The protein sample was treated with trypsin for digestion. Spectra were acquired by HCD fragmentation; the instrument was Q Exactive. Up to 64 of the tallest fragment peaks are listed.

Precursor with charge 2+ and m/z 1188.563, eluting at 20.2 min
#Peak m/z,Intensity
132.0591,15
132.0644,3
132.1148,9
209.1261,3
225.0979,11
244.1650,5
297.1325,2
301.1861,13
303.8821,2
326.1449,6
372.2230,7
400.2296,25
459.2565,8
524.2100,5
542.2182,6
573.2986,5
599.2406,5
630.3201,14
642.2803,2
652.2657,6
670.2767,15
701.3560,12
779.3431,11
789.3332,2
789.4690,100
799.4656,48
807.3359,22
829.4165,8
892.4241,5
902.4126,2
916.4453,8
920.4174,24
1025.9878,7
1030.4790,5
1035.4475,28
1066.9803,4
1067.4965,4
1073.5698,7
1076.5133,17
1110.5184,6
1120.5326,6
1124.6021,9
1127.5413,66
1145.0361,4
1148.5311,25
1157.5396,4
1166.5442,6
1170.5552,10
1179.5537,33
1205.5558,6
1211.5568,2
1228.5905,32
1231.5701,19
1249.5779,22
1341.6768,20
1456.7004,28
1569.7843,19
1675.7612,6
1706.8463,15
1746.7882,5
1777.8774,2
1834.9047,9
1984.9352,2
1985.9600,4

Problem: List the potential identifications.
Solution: SHTSEGAHLDITPNSGAAGNSAGPK (confident)

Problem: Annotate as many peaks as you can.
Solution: 1127.5413 = y13+, 1179.5537 = precursor-H2O++, 1228.5905 = y14+, 1035.4475 = b10+, 1456.7004 = y16+, 1148.5311 = b11+, 920.4174 = b9+, 807.3359 = b8+, 1249.5779 = b12+, 1341.6768 = y15+, 1231.5701 = b12-H2O+, 1569.7843 = y17+, 1076.5133 = y23++, 670.2767 = b7+, 1706.8463 = y18+, 630.3201 = y7+, 301.1861 = y3+, 701.3560 = y8+, 779.3431 = a8+, 225.0979 = b2+, 1834.9047 = y20+, 916.4453 = y11+, 829.4165 = y10+, 459.2565 = y5+, 1025.9878 = y22++, 372.2230 = y4+, 652.2657 = b7-H2O+, 542.2182 = b5+, 1120.5326 = a11+, 1675.7612 = b17+, 326.1449 = b3+, 1110.5184 = y13-NH3+, 573.2986 = y6+, 1746.7882 = b18+, 599.2406 = b6+, 244.1650 = y2+, 892.4241 = a9+, 524.2100 = b5-H2O+, 1030.4790 = y12+, 1145.0361 = y24++, 1066.9803 = b23++, 1211.5568 = y14-NH3+, 902.4126 = b19++, 642.2803 = a7+, 1777.8774 = y19+, 789.3332 = b8-H2O+

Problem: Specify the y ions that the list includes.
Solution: y2, y3, y4, y5, y6, y7, y8, y10, y11, y12, y13, y14, y15, y16, y17, y18, y19, y20, y22, y23 and y24.

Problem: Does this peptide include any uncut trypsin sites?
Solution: No missed sites.

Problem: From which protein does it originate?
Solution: Protein NDRG1 (NDRG1, Q92597), residues 364 to 388.

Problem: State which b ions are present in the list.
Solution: b2, b3, b5, b6, b7, b8, b9, b10, b11, b12, b17, b18, b19 and b23.